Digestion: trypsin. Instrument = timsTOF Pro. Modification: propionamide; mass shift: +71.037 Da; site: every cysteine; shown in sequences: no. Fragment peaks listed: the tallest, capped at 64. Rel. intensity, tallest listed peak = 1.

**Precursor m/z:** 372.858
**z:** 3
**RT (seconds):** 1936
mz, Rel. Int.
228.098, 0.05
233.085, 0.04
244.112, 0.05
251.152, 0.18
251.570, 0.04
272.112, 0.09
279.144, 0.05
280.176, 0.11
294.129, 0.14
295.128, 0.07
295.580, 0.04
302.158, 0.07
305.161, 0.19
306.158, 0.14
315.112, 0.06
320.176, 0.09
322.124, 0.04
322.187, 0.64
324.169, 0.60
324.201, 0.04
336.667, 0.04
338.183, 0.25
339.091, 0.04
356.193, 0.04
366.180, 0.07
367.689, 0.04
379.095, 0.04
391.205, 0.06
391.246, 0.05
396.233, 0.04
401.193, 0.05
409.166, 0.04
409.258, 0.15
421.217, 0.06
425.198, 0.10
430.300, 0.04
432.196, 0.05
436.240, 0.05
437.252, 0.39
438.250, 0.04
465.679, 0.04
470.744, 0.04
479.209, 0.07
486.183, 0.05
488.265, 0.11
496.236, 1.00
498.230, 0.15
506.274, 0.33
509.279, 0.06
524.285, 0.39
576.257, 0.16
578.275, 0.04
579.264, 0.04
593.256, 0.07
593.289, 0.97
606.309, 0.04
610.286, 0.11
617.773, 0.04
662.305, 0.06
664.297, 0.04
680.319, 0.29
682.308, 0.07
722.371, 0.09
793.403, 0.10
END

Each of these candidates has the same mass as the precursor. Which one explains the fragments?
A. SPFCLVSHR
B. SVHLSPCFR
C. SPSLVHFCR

Answer: B, SVHLSPCFR.

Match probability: 99%
Assigned peaks: y3 (496.236) | y4 (593.289) | y2 (322.187) | b3 (324.169) | b5 (524.285) | b4 (437.252) | b5-H2O (506.274) | y5 (680.319) | internal HLS (338.183) | y2-NH3 (305.161) | internal HL (251.152) | y4-NH3 (576.257) | a4 (409.258) | b3-H2O (306.158) | internal CF-CO (294.129) | y6 (793.403) | internal HLS-H2O (320.176) | y3-NH3 (479.209) | y5-H2O (662.305) | internal CF (322.124)